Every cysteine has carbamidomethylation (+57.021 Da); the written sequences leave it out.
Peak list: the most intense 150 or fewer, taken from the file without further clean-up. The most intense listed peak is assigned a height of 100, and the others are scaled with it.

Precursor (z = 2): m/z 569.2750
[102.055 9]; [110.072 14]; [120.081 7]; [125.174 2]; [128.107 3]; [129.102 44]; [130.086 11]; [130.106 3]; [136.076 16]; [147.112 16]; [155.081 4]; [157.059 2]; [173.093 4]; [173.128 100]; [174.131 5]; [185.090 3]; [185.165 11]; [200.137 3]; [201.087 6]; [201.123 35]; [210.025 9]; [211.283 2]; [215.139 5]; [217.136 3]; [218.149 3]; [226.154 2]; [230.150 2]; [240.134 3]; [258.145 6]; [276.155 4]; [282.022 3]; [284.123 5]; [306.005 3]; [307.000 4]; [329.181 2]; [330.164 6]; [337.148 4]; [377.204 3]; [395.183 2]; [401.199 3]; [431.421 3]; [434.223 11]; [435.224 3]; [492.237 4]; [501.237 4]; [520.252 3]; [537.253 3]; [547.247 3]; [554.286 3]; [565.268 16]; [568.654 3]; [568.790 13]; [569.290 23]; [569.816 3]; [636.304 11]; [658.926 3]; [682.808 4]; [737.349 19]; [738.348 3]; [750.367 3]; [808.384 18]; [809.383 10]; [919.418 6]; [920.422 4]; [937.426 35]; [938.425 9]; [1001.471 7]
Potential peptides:
* SLEATAMGTEK (almost certain, 99%)
Calculated mass: 1136.5383 Da | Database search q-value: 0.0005 | Protein match: Vexin (VXN, Q8TAG6) | Position in protein: 130-140
Peak identities:
147.112 y1
276.155 y2
377.204 y3
434.223 y4
565.268 y5
636.304 y6
737.349 y7
808.384 y8
937.426 y9
201.123 b2
330.164 b3
401.199 b4
129.102 y1-H2O
130.086 y1-NH3
258.145 y2-H2O
547.247 y5-H2O
919.418 y9-H2O
173.128 a2
155.081 internal-AT-H2O
173.093 internal-AT
201.087 internal-EA
102.055 imm. E
130.106 y1-H2O iso1
174.131 a2 iso1
435.224 y4 iso1
738.348 y7 iso1
809.383 y8 iso1
920.422 y9-H2O iso1
938.425 y9 iso1

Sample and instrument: Sampled organism(s): Homo sapiens. Recorded for this sample: material: brain; extract: sarkosyl-insoluble fraction; clinical group: Parkinson's disease; method: label-free LC-MS/MS, Q Exactive Plus. Protease used: trypsin. The technique used to fragment the peptides was HCD.